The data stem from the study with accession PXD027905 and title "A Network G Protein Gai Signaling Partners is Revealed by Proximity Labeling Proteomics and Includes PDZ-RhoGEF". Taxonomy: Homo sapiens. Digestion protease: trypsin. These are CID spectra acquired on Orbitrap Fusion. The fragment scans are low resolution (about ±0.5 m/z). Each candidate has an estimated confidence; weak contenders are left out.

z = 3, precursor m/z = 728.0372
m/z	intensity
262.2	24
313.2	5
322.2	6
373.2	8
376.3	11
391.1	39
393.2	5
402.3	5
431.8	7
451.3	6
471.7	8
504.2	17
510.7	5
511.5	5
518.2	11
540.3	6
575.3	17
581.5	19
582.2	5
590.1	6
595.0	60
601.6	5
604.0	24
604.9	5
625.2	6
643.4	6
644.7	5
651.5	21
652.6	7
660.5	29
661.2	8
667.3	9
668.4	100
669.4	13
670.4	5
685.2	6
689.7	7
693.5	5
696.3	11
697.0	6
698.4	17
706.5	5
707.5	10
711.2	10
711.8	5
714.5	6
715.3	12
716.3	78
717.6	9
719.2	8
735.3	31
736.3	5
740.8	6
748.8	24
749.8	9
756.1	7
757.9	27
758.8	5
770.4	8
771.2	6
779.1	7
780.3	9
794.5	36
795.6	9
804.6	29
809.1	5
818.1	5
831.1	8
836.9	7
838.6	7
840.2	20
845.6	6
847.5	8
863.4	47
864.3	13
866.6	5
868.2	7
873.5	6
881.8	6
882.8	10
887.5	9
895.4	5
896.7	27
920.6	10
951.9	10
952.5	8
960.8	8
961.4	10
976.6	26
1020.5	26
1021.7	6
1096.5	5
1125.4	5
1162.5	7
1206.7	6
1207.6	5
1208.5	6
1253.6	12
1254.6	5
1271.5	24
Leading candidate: [TMT6plex]-YFQPPGTWIQC[Carbamidomethyl]ALESR (secure)
PTMs: a TMT 6/10/11-plex tag on the N-terminus and carbamidomethylation on C11
Monoisotopic mass: 2181.0880 Da
Precursor error: +0.8 ppm
Backbone bonds with an ion: 11 of 15
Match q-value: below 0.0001
Protein: 60S ribosomal export protein NMD3 (NMD3, Q96D46)
Organism: Homo sapiens
Residues the ladder does not order: P4-T7, S15-R16
Identified fragments:
ion	m/z
y2	262.2
y3-H2O	373.2
y3	391.1
b1	393.2
y4	504.2
b2	540.3
y5	575.3
b8-H2O++	595.0
b8++	604.0
b9++	660.5
b3	668.4
b3 M+1	669.4
b10-H2O++	715.3
y6	735.3
y6 M+1	736.3
y13-H2O++	748.8
y13++	757.9
b11++	804.6
b12++	840.2
y7	863.4
y7 M+1	864.3
b13++	896.7
y8	976.6
b7	1020.5
b7 M+1	1021.7
y9	1162.5
b8	1206.7
b8 M+1	1207.6